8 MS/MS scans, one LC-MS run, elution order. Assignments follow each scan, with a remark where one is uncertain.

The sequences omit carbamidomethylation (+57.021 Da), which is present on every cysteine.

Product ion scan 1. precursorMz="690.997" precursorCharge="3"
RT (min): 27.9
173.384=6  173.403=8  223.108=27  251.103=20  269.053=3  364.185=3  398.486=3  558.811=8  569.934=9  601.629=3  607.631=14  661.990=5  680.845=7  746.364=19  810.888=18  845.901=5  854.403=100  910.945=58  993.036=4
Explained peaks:
| m/z | ion |
|---|---|
| 558.811 | y9^2 |
| 680.845 | y11^2 |
| 746.364 | y12^2 |
| 810.888 | y13^2 |
| 854.403 | y14^2 |
| 569.934 | y14^3 |
| 910.945 | y15^2 |
| 607.631 | y15^3 |
| 661.990 | y16^3 |
| 251.103 | b2 |
| 364.185 | b3 |
| 223.108 | a2 |
Proposed sequence: SYISEMEN[Deamidated]GKETEQLRR
Confidence in the match: fairly high

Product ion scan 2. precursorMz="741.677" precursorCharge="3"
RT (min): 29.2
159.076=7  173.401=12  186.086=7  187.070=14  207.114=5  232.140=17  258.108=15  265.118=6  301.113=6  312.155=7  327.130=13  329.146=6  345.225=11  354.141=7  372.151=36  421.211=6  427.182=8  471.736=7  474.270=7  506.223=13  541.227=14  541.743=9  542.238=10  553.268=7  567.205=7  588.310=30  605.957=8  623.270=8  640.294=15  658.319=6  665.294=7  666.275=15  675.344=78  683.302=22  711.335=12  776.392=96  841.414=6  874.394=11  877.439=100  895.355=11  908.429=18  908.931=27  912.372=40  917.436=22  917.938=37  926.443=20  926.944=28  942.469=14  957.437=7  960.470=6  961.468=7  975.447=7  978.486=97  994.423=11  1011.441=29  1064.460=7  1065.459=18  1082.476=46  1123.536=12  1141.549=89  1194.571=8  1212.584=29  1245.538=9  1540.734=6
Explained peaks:
| m/z | ion |
|---|---|
| 232.140 | y2 |
| 345.225 | y3 |
| 474.270 | y4 |
| 588.310 | y5 |
| 675.344 | y6 |
| 776.392 | y7 |
| 877.439 | y8 |
| 978.486 | y9 |
| 1141.549 | y10 |
| 1212.584 | y11 |
| 1540.734 | y14 |
| 926.443 | y17^2 |
| 187.070 | b2 |
| 258.108 | b3 |
| 372.151 | b4 |
| 683.302 | b7 |
| 912.372 | b9 |
| 1011.441 | b10 |
| 1082.476 | b11 |
| 1245.538 | b12 |
| 658.319 | y6-17 |
| 960.470 | y9-18 |
| 961.468 | y9-17 |
| 1123.536 | y10-18 |
| 1194.571 | y11-18 |
| 917.436 | y17-18^2 |
| 917.938 | y17-17^2 |
| 354.141 | b4-18 |
| 567.205 | b6-17 |
| 665.294 | b7-18 |
| 666.275 | b7-17 |
| 895.355 | b9-17 |
| 994.423 | b10-17 |
| 1064.460 | b11-18 |
| 1065.459 | b11-17 |
| 159.076 | a2 |
| 186.086 | int AN |
| 265.118 | int YT |
| 301.113 | int DAN |
| 312.155 | int PDV |
| 327.130 | int NPD |
| 329.146 | int VN[Deamidated]N |
| 427.182 | int PDVN[Deamidated] |
| 541.227 | int PDVN[Deamidated]N |
| 640.294 | int PDVN[Deamidated]NV |
| 926.944 | y17^2 iso1 |
Proposed sequence: ADANPDVN[Deamidated]NVAYTTTSNQ[Deamidated]LGR
Confidence in the match: low
Alternative assignments: ADANPDVNN[Deamidated]VAYTTTSNQ[Deamidated]LGR (low)

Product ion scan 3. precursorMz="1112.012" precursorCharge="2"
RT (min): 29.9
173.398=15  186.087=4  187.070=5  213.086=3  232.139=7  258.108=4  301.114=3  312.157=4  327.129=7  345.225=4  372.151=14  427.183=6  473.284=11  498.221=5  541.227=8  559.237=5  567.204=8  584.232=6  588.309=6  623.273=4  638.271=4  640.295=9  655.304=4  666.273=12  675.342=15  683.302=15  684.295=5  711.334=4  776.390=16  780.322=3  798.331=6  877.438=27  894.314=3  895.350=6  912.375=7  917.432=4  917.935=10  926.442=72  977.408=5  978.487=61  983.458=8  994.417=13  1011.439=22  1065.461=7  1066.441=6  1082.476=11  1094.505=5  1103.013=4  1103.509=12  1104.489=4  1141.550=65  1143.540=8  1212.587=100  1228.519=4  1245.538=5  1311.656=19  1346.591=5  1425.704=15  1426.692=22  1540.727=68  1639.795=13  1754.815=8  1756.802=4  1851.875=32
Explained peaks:
| m/z | ion |
|---|---|
| 232.139 | y2 |
| 345.225 | y3 |
| 473.284 | y4 |
| 588.309 | y5 |
| 675.342 | y6 |
| 776.390 | y7 |
| 877.438 | y8 |
| 978.487 | y9 |
| 1141.550 | y10 |
| 1212.587 | y11 |
| 1311.656 | y12 |
| 1425.704 | y13 |
| 1540.727 | y14 |
| 1639.795 | y15 |
| 1754.815 | y16 |
| 1851.875 | y17 |
| 926.442 | y17^2 |
| 983.458 | y18^2 |
| 187.070 | b2 |
| 258.108 | b3 |
| 372.151 | b4 |
| 584.232 | b6 |
| 683.302 | b7 |
| 798.331 | b8 |
| 912.375 | b9 |
| 1011.439 | b10 |
| 1082.476 | b11 |
| 1245.538 | b12 |
| 1346.591 | b13 |
| 917.432 | y17-18^2 |
| 917.935 | y17-17^2 |
| 567.204 | b6-17 |
| 666.273 | b7-17 |
| 780.322 | b8-18 |
| 895.350 | b9-17 |
| 994.417 | b10-17 |
| 1065.461 | b11-17 |
| 1228.519 | b12-17 |
| 655.304 | a7 |
| 1103.013 | p-18^2 |
| 1103.509 | p-17^2 |
| 186.087 | int AN |
| 213.086 | int PD |
| 301.114 | int DAN |
| 312.157 | int PDV |
| 327.129 | int NPD |
| 427.183 | int PDVN[Deamidated] |
| 541.227 | int PDVN[Deamidated]N |
| 640.295 | int PDVN[Deamidated]NV |
Proposed sequence: ADANPDVN[Deamidated]NVAYTTTSN[Deamidated]QLGR
Confidence in the match: fairly high

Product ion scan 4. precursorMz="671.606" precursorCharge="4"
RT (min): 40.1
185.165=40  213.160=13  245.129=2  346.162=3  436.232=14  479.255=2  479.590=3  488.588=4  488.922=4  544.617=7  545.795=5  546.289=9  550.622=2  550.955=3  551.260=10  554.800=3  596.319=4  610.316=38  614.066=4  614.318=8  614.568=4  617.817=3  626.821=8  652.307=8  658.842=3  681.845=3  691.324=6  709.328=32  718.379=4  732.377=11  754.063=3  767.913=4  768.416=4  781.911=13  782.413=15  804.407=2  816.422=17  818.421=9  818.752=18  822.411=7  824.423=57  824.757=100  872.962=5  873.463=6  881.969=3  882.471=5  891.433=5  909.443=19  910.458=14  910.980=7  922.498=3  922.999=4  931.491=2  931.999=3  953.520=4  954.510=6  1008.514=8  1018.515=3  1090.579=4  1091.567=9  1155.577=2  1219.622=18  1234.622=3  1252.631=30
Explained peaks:
| m/z | ion |
|---|---|
| 436.232 | y4 |
| 551.260 | y5 |
| 652.307 | y6 |
| 709.328 | y7 |
| 822.411 | y8 |
| 909.443 | y9 |
| 1008.514 | y10 |
| 1155.577 | y11 |
| 1252.631 | y12 |
| 626.821 | y12^2 |
| 824.423 | y22^3 |
| 213.160 | b2 |
| 691.324 | y7-18 |
| 346.162 | y7-18^2 |
| 804.407 | y8-18 |
| 891.433 | y9-18 |
| 1234.622 | y12-18 |
| 617.817 | y12-18^2 |
| 922.498 | b16-18^2 |
| 922.999 | b16-17^2 |
| 185.165 | a2 |
| 245.129 | int PF |
| 824.757 | y22^3 iso1 |
Proposed sequence: LVPDQIRPFVHQ[Deamidated]PFVSLGTDGFGR
Confidence in the match: low
Alternative assignments: LVPDQ[Deamidated]IRPFVHQPFVSLGTDGFGR (low)

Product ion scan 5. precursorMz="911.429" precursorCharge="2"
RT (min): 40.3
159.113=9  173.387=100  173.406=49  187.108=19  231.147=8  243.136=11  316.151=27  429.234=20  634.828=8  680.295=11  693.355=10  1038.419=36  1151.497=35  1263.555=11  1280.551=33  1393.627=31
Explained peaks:
| m/z | ion |
|---|---|
| 680.295 | y5 |
| 1038.419 | y8 |
| 1151.497 | y9 |
| 1280.551 | y10 |
| 1393.627 | y11 |
| 187.108 | b2 |
| 316.151 | b3 |
| 429.234 | b4 |
| 159.113 | a2 |
| 243.136 | int EI |
Proposed sequence: SVEILELNDQ[Deamidated]NFDER
Confidence in the match: medium
Alternative assignments: SVEILELN[Deamidated]DQNFDER (very low); SVEILELNDQN[Deamidated]FDER (very low)

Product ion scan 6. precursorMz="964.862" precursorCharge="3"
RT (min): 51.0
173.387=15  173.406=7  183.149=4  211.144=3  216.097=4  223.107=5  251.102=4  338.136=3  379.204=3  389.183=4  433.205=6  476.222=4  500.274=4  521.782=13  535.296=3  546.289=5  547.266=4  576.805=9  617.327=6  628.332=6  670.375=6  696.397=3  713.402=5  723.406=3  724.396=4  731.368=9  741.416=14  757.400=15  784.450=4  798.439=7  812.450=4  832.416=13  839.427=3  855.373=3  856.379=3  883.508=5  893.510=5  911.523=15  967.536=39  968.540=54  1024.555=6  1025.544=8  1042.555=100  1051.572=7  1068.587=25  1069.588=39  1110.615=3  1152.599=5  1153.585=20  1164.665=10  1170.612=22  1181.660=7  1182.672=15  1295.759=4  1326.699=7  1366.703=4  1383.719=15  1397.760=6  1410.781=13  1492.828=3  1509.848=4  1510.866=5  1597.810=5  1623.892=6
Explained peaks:
| m/z | ion |
|---|---|
| 433.205 | y4 |
| 546.289 | y5 |
| 617.327 | y6 |
| 731.368 | y7 |
| 832.416 | y8 |
| 1042.555 | y10 |
| 521.782 | y10^2 |
| 1170.612 | y11 |
| 1326.699 | y13 |
| 1383.719 | y14 |
| 1597.810 | y16 |
| 628.332 | b6 |
| 741.416 | b7 |
| 798.439 | b8 |
| 911.523 | b9 |
| 968.540 | b10 |
| 1069.588 | b11 |
| 1182.672 | b12 |
| 1295.759 | b13 |
| 1410.781 | b14 |
| 1509.848 | b15 |
| 1623.892 | b17 |
| 1024.555 | y10-18 |
| 1152.599 | y11-18 |
| 1153.585 | y11-17 |
| 576.805 | y11-18^2 |
| 1366.703 | y14-17 |
| 723.406 | b7-18 |
| 724.396 | b7-17 |
| 893.510 | b9-18 |
| 1051.572 | b11-18 |
| 1164.665 | b12-18 |
| 1492.828 | b15-17 |
| 183.149 | int PL-28 |
| 211.144 | int PL |
| 216.097 | int SQ |
Proposed sequence: LGQ[Deamidated]SQLLGLGTILDVGGVQPLTNALNDGK
Confidence in the match: low
Alternative assignments: LGQSQ[Deamidated]LLGLGTILDVGGVQPLTNALNDGK (low)

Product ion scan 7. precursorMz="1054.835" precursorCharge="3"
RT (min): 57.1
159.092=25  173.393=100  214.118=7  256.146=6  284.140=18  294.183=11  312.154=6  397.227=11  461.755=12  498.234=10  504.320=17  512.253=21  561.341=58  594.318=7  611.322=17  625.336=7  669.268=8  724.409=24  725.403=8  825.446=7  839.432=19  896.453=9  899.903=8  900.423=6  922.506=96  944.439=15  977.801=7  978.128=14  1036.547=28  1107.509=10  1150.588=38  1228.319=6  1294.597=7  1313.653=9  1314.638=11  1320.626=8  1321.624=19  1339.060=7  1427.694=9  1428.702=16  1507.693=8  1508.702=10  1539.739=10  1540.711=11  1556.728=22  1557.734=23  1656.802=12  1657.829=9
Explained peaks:
| m/z | ion |
|---|---|
| 294.183 | y2 |
| 504.320 | y4 |
| 561.341 | y5 |
| 724.409 | y6 |
| 825.446 | y7 |
| 922.506 | y8 |
| 461.755 | y8^2 |
| 1036.547 | y9 |
| 1150.588 | y10 |
| 1313.653 | y11 |
| 1427.694 | y12 |
| 1556.728 | y13 |
| 312.154 | b3 |
| 498.234 | b4 |
| 611.322 | b5 |
| 839.432 | b7 |
| 896.453 | b8 |
| 1321.624 | b11 |
| 1507.693 | b12 |
| 1539.739 | y13-17 |
| 256.146 | int PW-28 |
| 284.140 | int PW |
| 397.227 | int PWI |
| 512.253 | int N[Deamidated]PWI |
| 625.336 | int PWIDL |
| 159.092 | immonium W |
| 1508.702 | b12 iso1 |
| 1557.734 | y13 iso1 |
Proposed sequence: VN[Deamidated]PWIDLGFDYWVENYNNPTYGPLFK
Confidence in the match: fairly high

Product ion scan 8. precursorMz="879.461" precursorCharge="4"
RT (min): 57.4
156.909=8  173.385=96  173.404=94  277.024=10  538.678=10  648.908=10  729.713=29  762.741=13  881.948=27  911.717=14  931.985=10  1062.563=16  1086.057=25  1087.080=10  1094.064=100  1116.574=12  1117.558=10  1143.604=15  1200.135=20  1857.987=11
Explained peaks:
| m/z | ion |
|---|---|
| 881.948 | y16^2 |
| 1094.064 | y20^2 |
| 729.713 | y20^3 |
| 1143.604 | y21^2 |
| 762.741 | y21^3 |
| 1200.135 | y22^2 |
| 1116.574 | b11 |
Proposed sequence: GLSIADEVTMVIVPDLVTAATRPDGTIDLAM[Oxidation]WK
Confidence in the match: low
Alternative assignments: GLSIADEVTMVIVPDLVTAATRPDGTIDLAMW[Oxidation]K (very low)

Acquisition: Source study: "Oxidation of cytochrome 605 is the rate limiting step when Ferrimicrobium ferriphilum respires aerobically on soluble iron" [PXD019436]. In terms of species, the sample is from Ferrimicrobium acidiphilum DSM 19497. Protein digestion was performed with trypsin. Instrument = Orbitrap Fusion; fragmentation = HCD.